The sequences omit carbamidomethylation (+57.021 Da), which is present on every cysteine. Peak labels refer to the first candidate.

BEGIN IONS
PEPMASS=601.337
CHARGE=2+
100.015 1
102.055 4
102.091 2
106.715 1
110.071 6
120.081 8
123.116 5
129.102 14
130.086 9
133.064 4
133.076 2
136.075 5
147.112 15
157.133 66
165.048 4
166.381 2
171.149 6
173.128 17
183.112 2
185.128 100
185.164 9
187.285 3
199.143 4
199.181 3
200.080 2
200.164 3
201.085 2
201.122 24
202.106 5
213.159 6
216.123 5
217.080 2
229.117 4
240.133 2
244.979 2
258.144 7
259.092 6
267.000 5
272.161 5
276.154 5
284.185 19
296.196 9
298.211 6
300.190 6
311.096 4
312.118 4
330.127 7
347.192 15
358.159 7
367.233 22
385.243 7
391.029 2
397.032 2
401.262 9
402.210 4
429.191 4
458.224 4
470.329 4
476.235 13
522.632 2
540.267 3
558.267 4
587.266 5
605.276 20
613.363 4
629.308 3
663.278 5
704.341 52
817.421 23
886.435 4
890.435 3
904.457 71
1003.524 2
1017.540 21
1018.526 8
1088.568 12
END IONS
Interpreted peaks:
y1 +K	147.112
y2 +E	276.154
y3 +A	347.192
y4 +E	476.235
y5 +E	605.276
y6 +V	704.341
y7 +I	817.421
y8 +S	904.457
y9 +L	1017.540
y10 +A	1088.568
b2 +IA	185.128
b3 +L	298.211
b4 +S	385.243
y1-H2O	129.102
y1-NH3	130.086
y2-H2O	258.144
y4-H2O	458.224
y5-H2O	587.266
b4-H2O	367.233
a2	157.133
internal-LS-CO	173.128
internal-LS-H2O	183.112
internal-IV-CO	185.164
internal-EA	201.085
internal-LS	201.122
internal-IV	213.159
internal-VE	229.117
internal-EE	259.092
internal-ALS	272.161
internal-SIV	300.190
internal-EEA-H2O	312.118
internal-EEA	330.127
internal-VEE	358.159
imm E	102.055
Sequences that fit:
1. IALSIVEEAEK | confident
PTMs: none | Chemical formula: C53H92N12O19 | Calculated monoisotopic mass: 1200.6602 Da | Explained intensity: 77% | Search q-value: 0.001 | Order not shown by the fragments: none

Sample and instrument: Digestion enzyme: trypsin. The mass spectrometer was Q Exactive. Processing: isotope clusters collapsed and converted to charge 1; other peaks left as measured.